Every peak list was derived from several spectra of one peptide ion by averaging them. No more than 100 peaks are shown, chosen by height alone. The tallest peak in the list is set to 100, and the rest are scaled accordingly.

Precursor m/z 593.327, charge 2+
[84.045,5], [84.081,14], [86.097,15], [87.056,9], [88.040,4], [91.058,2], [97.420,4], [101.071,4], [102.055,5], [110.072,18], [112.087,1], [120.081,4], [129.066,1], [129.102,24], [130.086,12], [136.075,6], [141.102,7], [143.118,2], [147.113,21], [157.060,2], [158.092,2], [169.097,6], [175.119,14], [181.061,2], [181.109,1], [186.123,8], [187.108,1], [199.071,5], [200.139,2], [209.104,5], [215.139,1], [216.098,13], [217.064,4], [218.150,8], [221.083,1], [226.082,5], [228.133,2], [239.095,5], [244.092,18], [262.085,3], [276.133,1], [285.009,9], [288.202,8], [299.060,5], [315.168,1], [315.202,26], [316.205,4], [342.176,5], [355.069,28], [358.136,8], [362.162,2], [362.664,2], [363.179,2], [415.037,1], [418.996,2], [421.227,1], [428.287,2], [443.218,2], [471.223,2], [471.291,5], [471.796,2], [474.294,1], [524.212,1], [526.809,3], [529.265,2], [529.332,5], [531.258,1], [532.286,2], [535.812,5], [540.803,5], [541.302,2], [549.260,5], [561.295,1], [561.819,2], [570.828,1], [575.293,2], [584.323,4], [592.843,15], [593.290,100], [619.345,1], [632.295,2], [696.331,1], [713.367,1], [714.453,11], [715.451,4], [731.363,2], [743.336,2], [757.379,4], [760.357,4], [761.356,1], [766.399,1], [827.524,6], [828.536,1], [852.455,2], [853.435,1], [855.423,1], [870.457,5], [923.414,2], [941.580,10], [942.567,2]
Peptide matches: {"NENIK[Carboxymethyl]TLPAK": "firm"}
Modified residues: carboxymethylation on K5; Formula: C51H88N14O18; Backbone bonds with an ion: 8 of 9; Order not shown by the fragments: N1-E2
Assigned peaks:
m/z 84.045: imm E-H2O
m/z 84.081: imm K-NH3
m/z 86.097: imm L/I
m/z 87.056: a1
m/z 102.055: imm E
m/z 129.102: y1-H2O
m/z 130.086: y1-NH3
m/z 147.113: y1
m/z 200.139: y2-H2O
m/z 216.098: a2
m/z 218.150: y2
m/z 226.082: b2-H2O
m/z 244.092: b2
m/z 315.202: y3
m/z 316.205: y3 M+1
m/z 358.136: b3
m/z 428.287: y4
m/z 443.218: a4
m/z 471.223: b4
m/z 529.332: y5
m/z 584.323: prec-H2O(2+)
m/z 853.435: b7-H2O
m/z 942.567: y8

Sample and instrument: Sample: Escherichia coli. Ions fragmented via HCD.